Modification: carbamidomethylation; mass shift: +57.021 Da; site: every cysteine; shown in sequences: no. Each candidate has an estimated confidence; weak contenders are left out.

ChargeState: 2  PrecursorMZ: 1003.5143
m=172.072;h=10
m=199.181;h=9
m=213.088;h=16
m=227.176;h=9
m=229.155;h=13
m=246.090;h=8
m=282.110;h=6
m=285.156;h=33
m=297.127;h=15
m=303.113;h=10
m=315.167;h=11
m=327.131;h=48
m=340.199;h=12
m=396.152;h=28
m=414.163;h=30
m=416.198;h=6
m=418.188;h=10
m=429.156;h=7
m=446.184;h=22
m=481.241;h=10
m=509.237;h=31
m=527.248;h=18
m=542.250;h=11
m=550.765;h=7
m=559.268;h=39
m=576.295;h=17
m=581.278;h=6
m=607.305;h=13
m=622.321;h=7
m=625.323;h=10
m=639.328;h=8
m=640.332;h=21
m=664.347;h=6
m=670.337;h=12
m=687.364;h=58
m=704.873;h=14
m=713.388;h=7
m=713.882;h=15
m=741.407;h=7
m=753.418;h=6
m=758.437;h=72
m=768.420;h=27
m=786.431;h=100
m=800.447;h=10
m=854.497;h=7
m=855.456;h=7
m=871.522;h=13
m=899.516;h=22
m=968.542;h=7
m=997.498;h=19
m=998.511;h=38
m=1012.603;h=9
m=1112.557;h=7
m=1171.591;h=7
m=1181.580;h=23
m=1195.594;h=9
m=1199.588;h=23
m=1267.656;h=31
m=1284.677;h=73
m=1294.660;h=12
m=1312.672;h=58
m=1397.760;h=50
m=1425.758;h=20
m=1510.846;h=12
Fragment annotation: {"297.13": "y2", "581.28": "y5", "446.18": "b3", "559.27": "b4", "687.36": "b5", "786.43": "b6", "998.51": "b8", "1112.56": "b9", "1199.59": "b10", "1312.67": "b11", "1425.76": "b12", "713.39": "b12 2+", "855.46": "b15 2+", "429.16": "b3-NH3", "670.34": "b5-NH3", "768.42": "b6-H2O", "1181.58": "b10-H2O", "1294.66": "b11-H2O", "704.87": "b12-NH3 2+", "418.19": "a3", "758.44": "a6", "1171.59": "a10", "1284.68": "a11", "1397.76": "a12", "172.07": "internal-GN", "199.18": "internal-II-CO", "213.09": "internal-PD", "227.18": "internal-II", "246.09": "internal-NM", "285.16": "internal-IGN", "303.11": "internal-GNM", "315.17": "internal-NSI", "327.13": "internal-PDN", "414.16": "internal-PDNS", "416.20": "internal-IGNM", "527.25": "internal-PDNSI", "640.33": "internal-PDNSII"}
First choice: RCEIKVPDNSIIIGNMF (confidence 0.99)
Theoretical neutral mass: 2005.0125 Da
Mass error: +0.8 ppm
Organism: Caenorhabditis elegans
Observed mass: 2005.014 Da
Residues whose order the peaks leave open: R1-E3, P7-D8, I13-N15, M16-F17

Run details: The biological source of the sample is Caenorhabditis elegans. Digestion of the proteins employed chymotrypsin.